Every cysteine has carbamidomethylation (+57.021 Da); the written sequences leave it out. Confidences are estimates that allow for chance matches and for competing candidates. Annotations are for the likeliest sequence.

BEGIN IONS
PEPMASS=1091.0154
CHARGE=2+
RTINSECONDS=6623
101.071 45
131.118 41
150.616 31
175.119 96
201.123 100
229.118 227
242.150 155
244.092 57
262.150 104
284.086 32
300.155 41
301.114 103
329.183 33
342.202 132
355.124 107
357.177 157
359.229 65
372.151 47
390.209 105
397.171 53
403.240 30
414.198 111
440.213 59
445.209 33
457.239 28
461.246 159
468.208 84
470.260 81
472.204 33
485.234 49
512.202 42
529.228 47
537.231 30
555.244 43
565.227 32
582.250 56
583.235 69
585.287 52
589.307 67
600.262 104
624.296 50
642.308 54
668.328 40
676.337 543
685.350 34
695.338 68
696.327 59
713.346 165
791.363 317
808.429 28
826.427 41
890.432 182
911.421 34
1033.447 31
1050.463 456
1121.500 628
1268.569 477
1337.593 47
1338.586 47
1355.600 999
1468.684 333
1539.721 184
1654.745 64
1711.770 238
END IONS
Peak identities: y(1) (175.119), y(2) (262.150), y(3) (390.209), y(4) (461.246), y(5) (589.307), y(6) (676.337), y(7) (791.363), y(8) (890.432), y(9) (1050.463), y(10) (1121.500), y(11) (1268.569), y(12) (1355.600), y(13) (1468.684), y(14) (1539.721), y(15) (1654.745), y(16) (1711.770), b(2) (229.118), b(3) (342.202), b(4) (470.260), b(6) (642.308), b(7) (713.346), b(8) (826.427), y(12)-H2O (1337.593), y(17)-H2O^2 (911.421), b(6)-H2O (624.296), b(7)-H2O (695.338), a(2) (201.123), a(7) (685.350), int(LQ) (242.150), int(GDA) (244.092), int(DAL) (300.155), int(QGD) (301.114), int(DLQ) (357.177), int(QGDA) (372.151), int(DLQG) (414.198), imm(Q) (101.071), y(12)-H2O iso1 (1338.586)
Possible identities:
1. IDLQGDALSFACVDSQAQSR (prob. 99%)
Formula: C90H145N27O34S
Monoisotopic mass: 2180.0168 Da
Precursor error: -0.3 ppm

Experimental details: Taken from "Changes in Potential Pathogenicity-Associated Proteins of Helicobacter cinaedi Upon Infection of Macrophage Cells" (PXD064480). The sample originates from Helicobacter cinaedi CCUG 18818 = ATCC BAA-847. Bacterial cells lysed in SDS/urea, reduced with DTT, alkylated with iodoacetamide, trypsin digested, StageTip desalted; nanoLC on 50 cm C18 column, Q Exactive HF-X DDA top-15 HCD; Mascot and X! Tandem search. Conditions of this sample: strain: ATCC BAA-847. The digest was prepared with trypsin.